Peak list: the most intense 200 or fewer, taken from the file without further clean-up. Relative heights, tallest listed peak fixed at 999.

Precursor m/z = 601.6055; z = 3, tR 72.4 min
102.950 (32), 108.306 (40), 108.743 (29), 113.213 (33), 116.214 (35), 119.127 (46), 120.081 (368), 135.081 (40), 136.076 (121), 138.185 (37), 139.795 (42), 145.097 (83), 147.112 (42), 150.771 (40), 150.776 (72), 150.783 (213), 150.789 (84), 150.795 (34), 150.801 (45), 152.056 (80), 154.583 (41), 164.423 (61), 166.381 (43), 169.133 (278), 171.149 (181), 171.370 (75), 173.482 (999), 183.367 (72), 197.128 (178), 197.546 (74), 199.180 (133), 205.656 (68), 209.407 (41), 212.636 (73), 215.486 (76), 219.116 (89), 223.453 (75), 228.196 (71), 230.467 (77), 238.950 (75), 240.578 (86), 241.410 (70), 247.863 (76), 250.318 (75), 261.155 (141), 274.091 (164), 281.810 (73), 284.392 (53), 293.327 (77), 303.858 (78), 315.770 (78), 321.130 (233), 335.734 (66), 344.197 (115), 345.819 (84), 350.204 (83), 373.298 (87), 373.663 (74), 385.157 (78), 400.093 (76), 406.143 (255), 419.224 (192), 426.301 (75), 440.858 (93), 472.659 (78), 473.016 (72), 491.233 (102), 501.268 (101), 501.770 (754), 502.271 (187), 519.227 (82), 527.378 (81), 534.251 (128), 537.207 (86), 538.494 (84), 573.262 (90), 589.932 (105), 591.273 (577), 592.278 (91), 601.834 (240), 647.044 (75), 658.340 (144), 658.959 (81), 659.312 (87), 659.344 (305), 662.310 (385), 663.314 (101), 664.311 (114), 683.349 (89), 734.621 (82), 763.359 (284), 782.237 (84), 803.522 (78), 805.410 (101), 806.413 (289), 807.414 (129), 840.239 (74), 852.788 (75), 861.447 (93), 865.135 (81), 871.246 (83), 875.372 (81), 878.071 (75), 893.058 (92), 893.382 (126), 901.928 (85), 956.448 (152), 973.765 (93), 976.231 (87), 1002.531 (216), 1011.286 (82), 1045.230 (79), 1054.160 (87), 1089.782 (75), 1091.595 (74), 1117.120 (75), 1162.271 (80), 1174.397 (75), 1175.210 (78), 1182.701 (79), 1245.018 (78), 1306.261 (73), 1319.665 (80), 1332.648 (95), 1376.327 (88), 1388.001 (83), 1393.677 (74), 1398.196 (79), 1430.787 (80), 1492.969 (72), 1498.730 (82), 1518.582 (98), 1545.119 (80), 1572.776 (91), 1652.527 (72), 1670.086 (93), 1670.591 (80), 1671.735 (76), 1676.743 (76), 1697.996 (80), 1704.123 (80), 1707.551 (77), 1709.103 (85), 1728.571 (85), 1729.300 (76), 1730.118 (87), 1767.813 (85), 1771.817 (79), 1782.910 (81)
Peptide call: QFM(+15.99)IQGGDFTAGN(+0.98)GTGGK
How sure: highly likely, 90%
Other contenders: none
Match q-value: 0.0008 | Source protein: Peptidyl-prolyl cis-trans isomerase (CHLRE_12g495951v5, A8JDL5) | Taxon: Chlamydomonas reinhardtii | Order not shown by the fragments: Q1-Q5, G6-F9, G14-T15
Peaks accounted for: [(147.112, "y1"), (261.155, "y3"), (419.224, "y5"), (534.251, "y6"), (591.273, "y7"), (662.310, "y8"), (763.359, "y9"), (664.311, "b5"), (344.197, "y4-H2O"), (573.262, "y7-H2O"), (406.143, "b3-NH3"), (519.227, "b4-NH3"), (875.372, "b8-H2O"), (120.081, "imm(F)"), (592.278, "y7 M+1"), (663.314, "y8 M+1")]

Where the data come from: The sample was taken from Chlamydomonas reinhardtii. Sample conditions: material: soluble secretome of mating gametes; extract: SDS-PAGE gel slice, tryptic digest. The protease used was trypsin. MS instrument: Orbitrap Fusion | fragmentation: HCD.